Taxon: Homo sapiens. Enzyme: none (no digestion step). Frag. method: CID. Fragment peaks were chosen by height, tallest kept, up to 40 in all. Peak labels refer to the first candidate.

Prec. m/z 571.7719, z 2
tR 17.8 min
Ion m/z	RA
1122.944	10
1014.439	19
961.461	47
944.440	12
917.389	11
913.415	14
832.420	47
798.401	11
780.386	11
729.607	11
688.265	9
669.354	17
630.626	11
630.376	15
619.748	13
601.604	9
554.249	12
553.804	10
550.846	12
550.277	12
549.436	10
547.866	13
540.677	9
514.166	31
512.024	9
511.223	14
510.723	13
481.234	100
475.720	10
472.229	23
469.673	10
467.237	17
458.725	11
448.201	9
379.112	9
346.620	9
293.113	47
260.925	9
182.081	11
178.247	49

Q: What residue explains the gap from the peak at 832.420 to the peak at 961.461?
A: The difference is 129.041, which corresponds to glutamate (E), residue mass 129.043.

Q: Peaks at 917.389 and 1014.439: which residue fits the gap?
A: The peaks are 97.050 apart, matching proline (P) with residue mass 97.053.

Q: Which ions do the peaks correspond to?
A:
- 182.08: y1
- 917.39: y7
- 1014.44: y8
- 669.35: b6
- 832.42: b7
- 961.46: b8
- 481.23: b8++
- 293.11: y2-H2O
- 944.44: b8-NH3
- 472.23: b8-H2O++

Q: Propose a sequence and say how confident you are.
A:
1. KPKEDAYEY (99%)

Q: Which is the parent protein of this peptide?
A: U3 small nucleolar ribonucleoprotein protein MPP10 (MPHOSPH10, O00566), residues 446 to 454.

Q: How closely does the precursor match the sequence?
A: Calc. m/z 571.7719, error +0.1 ppm.

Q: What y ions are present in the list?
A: y1, y7 and y8.